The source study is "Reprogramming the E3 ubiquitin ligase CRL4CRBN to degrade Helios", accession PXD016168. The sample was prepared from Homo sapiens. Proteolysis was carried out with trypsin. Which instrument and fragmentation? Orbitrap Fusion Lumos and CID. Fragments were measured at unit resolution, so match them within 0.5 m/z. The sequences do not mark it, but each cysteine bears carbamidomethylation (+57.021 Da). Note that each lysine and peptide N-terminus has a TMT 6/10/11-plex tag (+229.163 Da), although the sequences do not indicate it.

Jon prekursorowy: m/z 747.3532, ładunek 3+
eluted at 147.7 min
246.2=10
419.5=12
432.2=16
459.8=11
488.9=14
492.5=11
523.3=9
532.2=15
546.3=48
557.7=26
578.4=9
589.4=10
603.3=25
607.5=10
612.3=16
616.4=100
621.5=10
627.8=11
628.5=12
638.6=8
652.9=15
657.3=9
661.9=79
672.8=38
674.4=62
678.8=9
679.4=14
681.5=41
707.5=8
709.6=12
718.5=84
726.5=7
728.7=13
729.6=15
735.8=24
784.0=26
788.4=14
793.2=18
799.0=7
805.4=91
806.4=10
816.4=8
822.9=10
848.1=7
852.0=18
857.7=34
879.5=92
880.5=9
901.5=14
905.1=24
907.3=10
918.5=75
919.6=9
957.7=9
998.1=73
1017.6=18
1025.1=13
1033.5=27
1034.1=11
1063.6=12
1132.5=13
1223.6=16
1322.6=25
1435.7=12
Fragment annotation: 879.5 b6, 805.4 y6, 718.5 b11^2, 661.9 b10^2, 918.5 y7, 998.1 b15^2, 674.4 y5, 546.3 y4, 681.5 y11^2, 1033.5 b16^2, 784.0 b12^2, 1322.6 b10, 603.3 b3-NH3 or b9-H2O^2, 905.1 b14^2, 1017.6 y8, 1223.6 b9, 432.2 y3, 612.3 b9^2, 532.2 b8^2, 652.9 b10-H2O^2, 901.5 y7-NH3, 788.4 y6-NH3, 679.4 a4, 488.9 b7^2, 1435.7 b11, 1063.6 b8, 459.8 y7^2, 589.4 y9^2, 246.2 y2, 806.4 y6 iso1, 919.6 y7 iso1, 523.3 b8-H2O^2, 880.5 b6 iso1, 707.5 b4, 848.1 b13^2
Possible sequences:
#1 FNESGDPSCVIMQNWAR | 0.99
Elemental formula: C93[13C]4H147N26[15N]O30S2
Calculated monoisotopic mass: 2239.0353 Da
Precursor error: +1.1 ppm
Explained intensity: 68%
Backbone bonds with an ion: 12 of 16
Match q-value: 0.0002
Source protein: Spliceosome associated factor 3, U4/U6 recycling protein (SART3, Q15020)
Protein positions: 464-480
Protein's organism: Homo sapiens
Observed mass: 2239.038 Da